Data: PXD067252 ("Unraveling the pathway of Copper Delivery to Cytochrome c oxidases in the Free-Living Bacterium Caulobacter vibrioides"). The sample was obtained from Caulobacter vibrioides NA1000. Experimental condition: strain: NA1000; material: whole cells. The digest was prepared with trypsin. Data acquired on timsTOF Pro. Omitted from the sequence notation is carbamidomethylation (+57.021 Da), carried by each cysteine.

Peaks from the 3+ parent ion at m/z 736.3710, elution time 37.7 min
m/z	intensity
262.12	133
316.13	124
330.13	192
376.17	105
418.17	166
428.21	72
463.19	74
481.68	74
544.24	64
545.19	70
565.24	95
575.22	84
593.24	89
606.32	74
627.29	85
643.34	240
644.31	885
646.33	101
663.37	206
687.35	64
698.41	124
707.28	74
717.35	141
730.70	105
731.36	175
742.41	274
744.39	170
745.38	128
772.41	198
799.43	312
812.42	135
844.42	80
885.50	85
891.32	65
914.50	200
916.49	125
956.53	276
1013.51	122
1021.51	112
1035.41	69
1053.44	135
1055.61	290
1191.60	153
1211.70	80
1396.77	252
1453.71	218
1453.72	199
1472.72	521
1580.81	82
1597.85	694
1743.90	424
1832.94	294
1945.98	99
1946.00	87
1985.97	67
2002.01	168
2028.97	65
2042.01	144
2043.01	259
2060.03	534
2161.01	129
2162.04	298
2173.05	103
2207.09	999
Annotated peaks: y5 (644.31) | y6 (772.41) | y7 (885.50) | y8 (956.53) | y9 (1055.61) | y11 (1211.70) | y12 2+ (663.37) | y13 (1396.77) | y14 2+ (742.41) | y15 (1597.85) | y15 2+ (799.43) | y17 2+ (916.49) | y18 (1945.98) | y20 (2060.03) | b3 (262.12) | b4 (376.17) | b5 (463.19) | b11 (1053.44) | y5-NH3 (627.29) | y15-NH3 (1580.81) | y19-NH3 (1985.97) | y20-H2O (2042.01) | y20-NH3 (2043.01) | y20-H2O 2+ (1021.51) | b6-NH3 (593.24) | b7-NH3 (707.28) | b11-H2O (1035.41) | p-NH3 3+ (730.70) | p (2207.09) | GGNS internal (316.13)
Assignment: FGGNSFNSANGVVALKPWGER
Conf.: 0.99
Molecular formula: C99H147N29O29
Calculated monoisotopic mass: 2206.0919 Da
Mass error: -0.4 ppm
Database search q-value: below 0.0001
Protein match: Cation/multidrug efflux pump, AcrB family (acrB3, A0A0H3C7I8)
Protein's organism: Caulobacter vibrioides
Neutral mass: 2206.091 Da
Order not fixed by the main ion series: P17-R21
Further peaks fit a co-eluting peptide: FMNYGITPEELR, 2+, precursor 735.36. Ions: y5 (643.34) | y6 (744.39) | y8 (914.50) | y10 (1191.60)